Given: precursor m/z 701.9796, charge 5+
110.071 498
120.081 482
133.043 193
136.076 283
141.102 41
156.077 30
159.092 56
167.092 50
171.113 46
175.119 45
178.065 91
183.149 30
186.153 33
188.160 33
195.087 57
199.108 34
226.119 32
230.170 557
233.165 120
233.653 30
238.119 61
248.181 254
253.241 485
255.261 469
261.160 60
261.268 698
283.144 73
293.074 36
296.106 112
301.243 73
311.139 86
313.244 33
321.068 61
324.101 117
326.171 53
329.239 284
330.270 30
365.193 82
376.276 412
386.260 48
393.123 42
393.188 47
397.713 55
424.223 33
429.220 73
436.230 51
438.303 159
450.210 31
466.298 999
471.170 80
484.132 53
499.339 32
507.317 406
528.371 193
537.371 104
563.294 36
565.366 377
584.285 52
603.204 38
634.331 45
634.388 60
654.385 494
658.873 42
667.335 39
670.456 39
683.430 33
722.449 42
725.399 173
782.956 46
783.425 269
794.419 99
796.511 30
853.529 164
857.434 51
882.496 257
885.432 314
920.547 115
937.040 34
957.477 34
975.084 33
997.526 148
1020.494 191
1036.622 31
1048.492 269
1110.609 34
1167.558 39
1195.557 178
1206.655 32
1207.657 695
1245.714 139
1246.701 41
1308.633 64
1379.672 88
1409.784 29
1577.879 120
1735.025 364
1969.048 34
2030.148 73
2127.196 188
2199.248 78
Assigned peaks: 376.28: y1 +K[TMT6plex], 507.32: y2 +M, 654.39: y3 +F, 783.43: y4 +E, 882.50: y5 +V, 997.53: y6 +D, 1110.61: y7 +L, 1207.66: y8 +P, 782.96: y9^2+ +K[TMT6plex], 1735.03: y11 +GL, 2030.15: y14 +TGH, 2127.20: y15 +P, 329.24: b1 +[TMT6plex]-V, 466.30: b2 +H, 233.65: b2^2+, 565.37: b3 +V, 725.40: b4 +C[Carbamidomethyl], 885.43: b5 +C[Carbamidomethyl], 1048.49: b6 +Y, 1195.56: b7 +F, 1308.63: b8 +I, 1379.67: b9 +A, 301.24: a1, 438.30: a2, 537.37: a3, 857.43: a5, 1020.49: a6, 1167.56: a7, 167.09: GH-CO internal, 171.11: GL internal, 195.09: GH internal, 199.11: PT internal, 233.17: FI-CO internal, 261.16: FI internal, 283.14: YF-CO internal, 293.07: C[Carbamidomethyl]C[Carbamidomethyl]-CO internal, 296.11: C[Carbamidomethyl]Y-CO internal, 311.14: YF internal, 321.07: C[Carbamidomethyl]C[Carbamidomethyl] internal, 324.10: C[Carbamidomethyl]Y internal, 326.17: PLD internal, 365.19: GHGL internal, 393.19: PTGH internal, 424.22: YFI internal, 450.21: PTGHG internal, 471.17: C[Carbamidomethyl]YF internal, 484.13: C[Carbamidomethyl]C[Carbamidomethyl]Y internal, 528.37: GLK[TMT6plex] internal, 563.29: PTGHGL internal, 683.43: K[TMT6plex]PLD internal, 110.07: imm(H), 120.08: imm(F), 133.04: imm(C(cam)), 136.08: imm(Y), 230.17: whole tag
Peptide: [TMT6plex]-VHVC[Carbamidomethyl]C[Carbamidomethyl]YFIAPTGHGLK[TMT6plex]PLDVEFMK[TMT6plex] (confidence 99%)
PTMs: a TMT 6/10/11-plex tag on the N-terminus, carbamidomethylation on C4, carbamidomethylation on C5, a TMT 6/10/11-plex tag on K16 and a TMT 6/10/11-plex tag on K24
Formula: C153[13C]12H256N35[15N]3O39S3
Monoisotopic mass: 3504.8693 Da
Explained intensity: 72%
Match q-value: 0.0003
Taxon: Mytilus galloprovincialis
Observed mass: 3504.862 Da
Order not shown by the fragments: T11-H13, G14-L15

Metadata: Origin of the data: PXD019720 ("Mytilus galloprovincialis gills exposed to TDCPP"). The sample is from Mytilus galloprovincialis. Sample conditions: run type: fraction series; material: gills; mixed conditions: control, solvent control (acetone) and TDCPP 10 µg/L at 7 and 28 days; extract: high pH reversed-phase peptide fraction; fraction: fraction 8. Proteolysis was carried out with trypsin. The peptides were measured on LTQ Orbitrap Elite.